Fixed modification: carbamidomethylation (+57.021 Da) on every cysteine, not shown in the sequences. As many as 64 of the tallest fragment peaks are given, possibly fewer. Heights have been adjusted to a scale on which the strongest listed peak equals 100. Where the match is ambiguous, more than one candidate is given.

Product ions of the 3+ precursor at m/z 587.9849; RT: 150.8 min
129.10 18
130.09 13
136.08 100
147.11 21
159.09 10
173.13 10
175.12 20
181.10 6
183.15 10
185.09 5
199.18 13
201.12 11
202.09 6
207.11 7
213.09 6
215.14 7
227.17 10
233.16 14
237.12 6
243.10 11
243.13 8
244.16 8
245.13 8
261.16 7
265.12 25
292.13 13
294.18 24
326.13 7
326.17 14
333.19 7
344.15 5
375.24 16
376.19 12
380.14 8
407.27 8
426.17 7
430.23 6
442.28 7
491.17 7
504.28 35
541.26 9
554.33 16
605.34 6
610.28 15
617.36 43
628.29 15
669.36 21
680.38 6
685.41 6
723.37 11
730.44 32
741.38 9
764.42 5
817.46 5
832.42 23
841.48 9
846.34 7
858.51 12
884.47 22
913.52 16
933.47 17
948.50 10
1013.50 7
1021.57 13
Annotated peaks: imm Y 136.08 | y5 617.36 | y4 504.28 | y6 730.44 | y1 175.12 | y3 375.24 | b6 628.29 | b6-H2O 610.28 | b3 326.17 | int YQ 292.13 | y8 1021.57 | int LI-CO 199.18 | y7 858.51 | b7-H2O 723.37 | int SI 201.12 | int LI 227.17 | a2 183.15 | int SI-CO 173.13 | b7 741.38 | y7-NH3 841.48 | b5 541.26 | int IE 243.13 | y2-NH3 245.13 | int IE-CO 215.14
Proposed peptide: PLDSQSIYQLIEISR 99%
Modified residues: none; Formula: C78H128N20O26; Mass error: +1.1 ppm; Share of listed intensity explained: 51%; Protein match: Secretogranin-2 (Scg2, Q03517); Organism: Mus musculus; Measured neutral mass: 1760.933 Da; Residues whose order the peaks leave open: P1-D3, S4-Q5, I13-S14

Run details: The sample was sourced from Mus musculus. Digestion enzyme: trypsin. Measured on Q Exactive Plus (HCD).